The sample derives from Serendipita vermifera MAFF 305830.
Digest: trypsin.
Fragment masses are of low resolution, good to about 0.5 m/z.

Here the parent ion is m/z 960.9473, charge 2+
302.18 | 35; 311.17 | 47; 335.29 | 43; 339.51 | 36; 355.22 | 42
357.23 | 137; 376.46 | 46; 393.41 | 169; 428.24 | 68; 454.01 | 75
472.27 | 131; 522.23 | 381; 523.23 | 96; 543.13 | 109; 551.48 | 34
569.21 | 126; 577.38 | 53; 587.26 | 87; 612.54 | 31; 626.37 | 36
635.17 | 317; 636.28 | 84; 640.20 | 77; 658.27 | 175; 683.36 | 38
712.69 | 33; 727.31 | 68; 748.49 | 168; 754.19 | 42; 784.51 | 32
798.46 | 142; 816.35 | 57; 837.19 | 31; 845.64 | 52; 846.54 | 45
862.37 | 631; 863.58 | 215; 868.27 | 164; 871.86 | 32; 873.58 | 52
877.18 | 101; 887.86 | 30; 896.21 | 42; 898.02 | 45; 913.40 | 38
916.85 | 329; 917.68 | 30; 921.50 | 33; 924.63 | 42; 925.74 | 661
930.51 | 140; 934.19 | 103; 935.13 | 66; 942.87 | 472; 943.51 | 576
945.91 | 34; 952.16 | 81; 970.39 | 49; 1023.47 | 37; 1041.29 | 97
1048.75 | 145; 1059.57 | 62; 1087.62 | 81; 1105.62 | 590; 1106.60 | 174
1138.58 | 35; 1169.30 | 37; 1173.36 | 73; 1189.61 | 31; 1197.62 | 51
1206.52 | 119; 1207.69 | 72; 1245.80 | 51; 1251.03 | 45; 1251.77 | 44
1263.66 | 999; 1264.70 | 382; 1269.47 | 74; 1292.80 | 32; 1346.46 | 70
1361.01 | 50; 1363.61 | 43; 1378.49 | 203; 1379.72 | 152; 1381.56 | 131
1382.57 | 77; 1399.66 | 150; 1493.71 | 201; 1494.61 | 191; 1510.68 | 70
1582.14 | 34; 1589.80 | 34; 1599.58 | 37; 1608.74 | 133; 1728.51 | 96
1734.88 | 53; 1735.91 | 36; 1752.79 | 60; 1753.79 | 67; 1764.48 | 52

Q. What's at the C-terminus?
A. Residue: arginine (R).

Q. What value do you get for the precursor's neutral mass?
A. Evaluating 2 × (m/z − 1.00728) gives 1919.880 Da.

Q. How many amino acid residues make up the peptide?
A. It contains 19 residues.

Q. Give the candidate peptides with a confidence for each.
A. APGSDDDGTGSVNLIEAFR - secure

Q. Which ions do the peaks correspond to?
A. y3 = 393.41, b5 = 428.24, y4 = 522.23, y4 M+1 = 523.23, b6 = 543.13, y5 = 635.17, y5 M+1 = 636.28, b7-H2O = 640.20, b7 = 658.27, y6 = 748.49, b9 = 816.35, y7 = 862.37, y17++ = 877.18, y18++ = 925.74, y8-H2O = 943.51, precursor-H2O++ = 952.16, y9 = 1048.75, b12 = 1059.57, y10-H2O = 1087.62, y10 = 1105.62, y10 M+1 = 1106.60, b13 = 1173.36, y11-NH3 = 1189.61, y11 = 1206.52, y11 M+1 = 1207.69, y12 = 1263.66, y12 M+1 = 1264.70, b14-NH3 = 1269.47, b15-H2O = 1381.56, b15 = 1399.66, y14 = 1493.71, y14 M+1 = 1494.61, b16-H2O = 1510.68, b17 = 1599.58, y15 = 1608.74, y17-H2O = 1734.88, y17-H2O M+1 = 1735.91, y17 = 1752.79, y17 M+1 = 1753.79

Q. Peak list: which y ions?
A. y3, y4, y5, y6, y7, y9, y10, y11, y12, y14, y15, y17 and y18.

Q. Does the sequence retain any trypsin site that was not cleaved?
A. No missed cleavages.